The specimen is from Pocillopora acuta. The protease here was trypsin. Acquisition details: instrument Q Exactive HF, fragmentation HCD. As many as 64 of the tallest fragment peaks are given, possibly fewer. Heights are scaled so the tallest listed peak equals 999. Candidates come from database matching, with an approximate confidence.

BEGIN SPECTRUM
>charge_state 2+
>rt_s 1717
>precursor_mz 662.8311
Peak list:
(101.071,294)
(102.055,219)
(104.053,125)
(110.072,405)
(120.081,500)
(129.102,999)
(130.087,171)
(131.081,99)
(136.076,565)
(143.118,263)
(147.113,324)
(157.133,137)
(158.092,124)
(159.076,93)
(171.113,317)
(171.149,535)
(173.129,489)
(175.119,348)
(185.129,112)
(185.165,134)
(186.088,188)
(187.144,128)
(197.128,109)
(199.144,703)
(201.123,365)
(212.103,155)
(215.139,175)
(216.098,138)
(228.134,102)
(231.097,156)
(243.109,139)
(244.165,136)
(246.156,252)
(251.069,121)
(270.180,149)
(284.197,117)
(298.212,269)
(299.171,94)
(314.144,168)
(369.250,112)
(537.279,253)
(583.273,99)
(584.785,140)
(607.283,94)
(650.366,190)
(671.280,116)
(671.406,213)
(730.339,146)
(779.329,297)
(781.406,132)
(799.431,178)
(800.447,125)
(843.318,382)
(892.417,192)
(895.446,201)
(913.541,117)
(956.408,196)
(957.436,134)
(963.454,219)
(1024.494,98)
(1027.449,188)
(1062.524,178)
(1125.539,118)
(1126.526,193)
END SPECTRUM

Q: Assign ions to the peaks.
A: y1 = 175.119, y2 = 246.156, y5 = 671.280, y8 = 956.408, y9 = 1027.449, y10 = 1126.526, b2 = 199.144, b3 = 298.212, b4 = 369.250, y1-NH3 = 158.092, y5-CH4SO = 607.283, y7-CH4SO = 779.329, y8-CH4SO = 892.417, y9-CH4SO = 963.454, y10-CH4SO = 1062.524, b8-H2O = 799.431, a2 = 171.149, int(VVA) = 270.180, int(VAL) = 284.197, imm(M) = 104.053, imm(Y) = 136.076

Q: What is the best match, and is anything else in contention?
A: VVVALGDYM[Oxidation]DAR (0.99)

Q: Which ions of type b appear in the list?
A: b2, b3 and b4.

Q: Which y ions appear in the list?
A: y1, y2, y5, y8, y9 and y10.

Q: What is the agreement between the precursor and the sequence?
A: Against the calculated m/z of 662.8319, the error is -1.2 ppm.

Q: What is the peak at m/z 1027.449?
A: The annotation at m/z 1027.449 is y9, which stands for the last 9 residues (ALGDYMDAR), charge 1+.